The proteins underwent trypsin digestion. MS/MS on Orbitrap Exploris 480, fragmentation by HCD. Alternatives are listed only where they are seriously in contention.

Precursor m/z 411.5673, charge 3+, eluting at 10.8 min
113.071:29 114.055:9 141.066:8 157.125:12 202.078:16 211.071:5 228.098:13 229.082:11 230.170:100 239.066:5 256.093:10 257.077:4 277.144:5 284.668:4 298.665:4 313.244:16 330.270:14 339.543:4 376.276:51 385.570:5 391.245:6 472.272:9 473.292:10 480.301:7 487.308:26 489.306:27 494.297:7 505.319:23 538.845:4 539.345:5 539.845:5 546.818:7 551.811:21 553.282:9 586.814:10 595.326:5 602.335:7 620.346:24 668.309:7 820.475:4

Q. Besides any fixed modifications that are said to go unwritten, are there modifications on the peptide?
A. Yes, it bears a TMT 6/10/11-plex tag on the N-terminus and a TMT 6/10/11-plex tag on K7.

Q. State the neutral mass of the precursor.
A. A neutral mass of 1231.680 Da follows from (m/z − 1.00728) × 3.

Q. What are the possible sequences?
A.
1. [TMT6plex]-TNPADEK[TMT6plex] (95%)

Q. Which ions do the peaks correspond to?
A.
m/z 376.276: y(1)
m/z 505.319: y(2)
m/z 620.346: y(3)
m/z 487.308: y(2)-H2O
m/z 602.335: y(3)-H2O
m/z 230.170: intact tag

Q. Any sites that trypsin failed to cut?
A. Zero.

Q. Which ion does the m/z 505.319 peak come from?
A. The annotation at m/z 505.319 is y(2), which stands for the last 2 residues (EK), charge 1+.

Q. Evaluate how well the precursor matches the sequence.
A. The calculated value is m/z 411.5677, and the resulting error is -1.1 ppm.